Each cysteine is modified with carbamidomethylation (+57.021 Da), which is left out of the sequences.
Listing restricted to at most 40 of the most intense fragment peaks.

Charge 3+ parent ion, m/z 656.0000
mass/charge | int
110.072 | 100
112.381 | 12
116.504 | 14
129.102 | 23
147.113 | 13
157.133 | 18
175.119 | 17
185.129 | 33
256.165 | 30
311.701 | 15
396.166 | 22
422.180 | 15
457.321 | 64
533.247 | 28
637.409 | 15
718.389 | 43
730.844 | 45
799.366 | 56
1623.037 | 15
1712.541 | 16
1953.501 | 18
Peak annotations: y1 175.119; y7 718.389; y14++ 730.844; y15++ 799.366; b2 185.129; b3 256.165; a2 157.133; immonium H 110.072
Assignment: ALALHGTCTGEHGIGMGKR (very likely, 90%)
Calculated monoisotopic mass: 1964.9673 Da | Precursor error: +5.5 ppm | Bonds covered: 6 of 18 | Source protein: Probable D-lactate dehydrogenase, mitochondrial (LDHD, Q86WU2) | Position in protein: 455-473 | Measured neutral mass: 1964.978 Da | Order taken from the database: A1-L2, G6-H12, G13-K18

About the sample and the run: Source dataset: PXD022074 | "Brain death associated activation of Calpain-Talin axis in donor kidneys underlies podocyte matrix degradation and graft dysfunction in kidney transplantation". Sample origin: Homo sapiens. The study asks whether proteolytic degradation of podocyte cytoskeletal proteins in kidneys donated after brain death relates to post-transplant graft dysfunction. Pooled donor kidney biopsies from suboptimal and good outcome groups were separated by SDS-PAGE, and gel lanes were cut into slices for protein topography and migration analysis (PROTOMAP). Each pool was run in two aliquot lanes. The sample was digested using trypsin. Tandem mass spectra were obtained on Q Exactive HF.